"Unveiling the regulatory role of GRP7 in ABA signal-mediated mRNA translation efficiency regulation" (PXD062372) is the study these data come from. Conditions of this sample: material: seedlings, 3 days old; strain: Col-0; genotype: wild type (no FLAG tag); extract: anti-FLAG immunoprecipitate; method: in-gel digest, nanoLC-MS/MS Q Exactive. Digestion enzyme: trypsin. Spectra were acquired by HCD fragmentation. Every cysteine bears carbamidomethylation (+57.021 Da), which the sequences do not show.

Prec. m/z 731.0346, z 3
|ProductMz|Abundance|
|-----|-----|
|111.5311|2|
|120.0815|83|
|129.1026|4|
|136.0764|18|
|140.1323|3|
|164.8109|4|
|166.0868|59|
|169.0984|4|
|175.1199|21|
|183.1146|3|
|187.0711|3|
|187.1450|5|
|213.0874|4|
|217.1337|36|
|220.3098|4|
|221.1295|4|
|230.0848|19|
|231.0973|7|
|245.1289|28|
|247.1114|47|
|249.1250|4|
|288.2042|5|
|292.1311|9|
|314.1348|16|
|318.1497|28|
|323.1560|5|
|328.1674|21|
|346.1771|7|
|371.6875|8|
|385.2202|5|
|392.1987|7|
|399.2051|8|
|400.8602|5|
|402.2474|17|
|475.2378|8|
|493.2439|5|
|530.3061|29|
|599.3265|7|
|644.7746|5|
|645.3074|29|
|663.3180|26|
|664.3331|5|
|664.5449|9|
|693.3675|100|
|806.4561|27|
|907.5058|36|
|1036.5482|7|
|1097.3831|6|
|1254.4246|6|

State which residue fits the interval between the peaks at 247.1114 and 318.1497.
The gap amounts to 71.0383; the matching residue is alanine (A) at residue mass 71.0371.

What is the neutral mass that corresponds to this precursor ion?
2190.082 Da; that is (m/z − 1.00728) times 3.

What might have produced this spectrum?
VM(ox)APFTPFFTETLYQNLR
Probability correct: 99%

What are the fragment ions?
y1: 175.1199
y2: 288.2042
y3: 402.2474
y4: 530.3061
y5: 693.3675
y6: 806.4561
y7: 907.5058
y8: 1036.5482
b2: 247.1114
b3: 318.1497
b6: 663.3180
y3-NH3: 385.2202
b2-CH4SO: 183.1146
b6-H2O: 645.3074
int. AP: 169.0984
int. TE-H2O: 213.0874
int. PF-CO: 217.1337
int. FT-CO: 221.1295
int. TE: 231.0973
int. PF: 245.1289
int. FT: 249.1250
int. YQ: 292.1311
int. PFT-H2O: 328.1674
int. PFT: 346.1771
int. PFF: 392.1987
int. FTPF: 493.2439
imm(F): 120.0815
imm(Y): 136.0764

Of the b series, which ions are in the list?
b2, b3 and b6.

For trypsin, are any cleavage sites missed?
None.